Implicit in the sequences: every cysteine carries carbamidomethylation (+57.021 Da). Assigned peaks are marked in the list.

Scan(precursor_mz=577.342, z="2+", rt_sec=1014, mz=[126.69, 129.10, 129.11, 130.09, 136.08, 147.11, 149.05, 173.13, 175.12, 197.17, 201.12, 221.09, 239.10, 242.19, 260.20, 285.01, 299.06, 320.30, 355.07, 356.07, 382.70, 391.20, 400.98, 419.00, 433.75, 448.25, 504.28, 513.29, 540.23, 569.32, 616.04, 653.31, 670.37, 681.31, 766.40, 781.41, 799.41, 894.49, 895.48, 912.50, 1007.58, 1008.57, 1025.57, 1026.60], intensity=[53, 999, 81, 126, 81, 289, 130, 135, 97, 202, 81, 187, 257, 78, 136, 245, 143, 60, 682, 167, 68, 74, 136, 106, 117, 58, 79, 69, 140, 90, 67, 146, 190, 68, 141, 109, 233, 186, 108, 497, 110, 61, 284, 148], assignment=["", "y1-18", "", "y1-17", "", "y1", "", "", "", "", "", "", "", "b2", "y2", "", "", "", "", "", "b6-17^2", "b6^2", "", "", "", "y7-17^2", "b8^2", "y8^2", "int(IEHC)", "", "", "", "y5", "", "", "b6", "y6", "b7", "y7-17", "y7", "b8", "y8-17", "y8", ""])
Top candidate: KLIEHCLIK
ID confidence: high, 99%
Close rivals: nothing close
Mods: only the fixed ones
Backbone bonds with an ion: 7 of 8
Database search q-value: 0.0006
Observed mass: 1152.669 Da

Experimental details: The peptides come from proteins digested with trypsin. The mass spectrometer used for acquisition was Q Exactive HF.